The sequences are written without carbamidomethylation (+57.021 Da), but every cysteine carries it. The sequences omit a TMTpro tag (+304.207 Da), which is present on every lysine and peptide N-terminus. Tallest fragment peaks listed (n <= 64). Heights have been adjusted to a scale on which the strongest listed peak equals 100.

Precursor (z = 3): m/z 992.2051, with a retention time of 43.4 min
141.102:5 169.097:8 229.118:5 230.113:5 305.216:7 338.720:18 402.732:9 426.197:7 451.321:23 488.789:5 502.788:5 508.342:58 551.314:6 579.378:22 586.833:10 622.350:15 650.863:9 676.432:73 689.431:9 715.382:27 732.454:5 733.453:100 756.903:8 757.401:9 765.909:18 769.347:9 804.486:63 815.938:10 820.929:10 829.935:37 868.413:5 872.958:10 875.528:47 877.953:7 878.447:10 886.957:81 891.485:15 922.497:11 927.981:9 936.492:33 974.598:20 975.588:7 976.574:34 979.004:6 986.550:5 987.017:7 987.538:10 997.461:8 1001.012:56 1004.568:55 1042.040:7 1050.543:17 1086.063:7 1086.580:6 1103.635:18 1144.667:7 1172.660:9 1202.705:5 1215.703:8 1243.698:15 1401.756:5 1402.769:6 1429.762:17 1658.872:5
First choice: RVEN(deam)SIPAAGETQNVEVAAGPAGK
Reliability: high
Modified residues: deamidation on N4; Chemical formula: C115[13C]14H214N32[15N]4O43; Calculated mass: 2973.6017 Da; Matched intensity: 91%; From protein: Spliceosome associated factor 3, U4/U6 recycling protein (SART3, Q15020); Location: 646-669; Neutral mass: 2973.593 Da; Residues the ladder does not order: R1-E3
Peak identities: 733.453 [y5], 886.957 [b14^2+], 676.432 [y4], 804.486 [y6], 508.342 [y2], 1001.012 [b16^2+], 1004.568 [b6], 875.528 [y7], 829.935 [b13^2+], 976.574 [a6], 936.492 [b15^2+], 715.382 [b11^2+], 451.321 [y1], 579.378 [y3], 974.598 [y8], 338.720 [y4^2+], 765.909 [b12^2+], 1103.635 [y9], 1050.543 [b17^2+], 1429.762 [b11], 891.485 [b5], 1243.698 [b9], 622.350 [b9^2+], 987.538 [b6-NH3], 820.929 [b13-H2O^2+], 586.833 [b8^2+], 878.447 [b14-NH3^2+], 1172.660 [b8], 689.431 [b3], 402.732 [b4^2+], 757.401 [b12-NH3^2+], 927.981 [b15-NH3^2+], 650.863 [b10^2+], 169.097 [PA internal], 756.903 [b12-H2O^2+], 1215.703 [a9], 426.197 [PAAGE internal], 1042.040 [b17-NH3^2+], 877.953 [b14-H2O^2+], 305.216 [tag ion], 1086.063 [b18^2+], 1144.667 [a8], 551.314 [b7^2+], 141.102 [PA-CO internal], 229.118 [VE internal], 502.788 [b6^2+], 1202.705 [y10], 230.113 [TQ internal], 1658.872 [b13]

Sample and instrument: Biological source: Homo sapiens. Recorded for this sample: material: cells. Digestion protease: trypsin. Frag. method: HCD.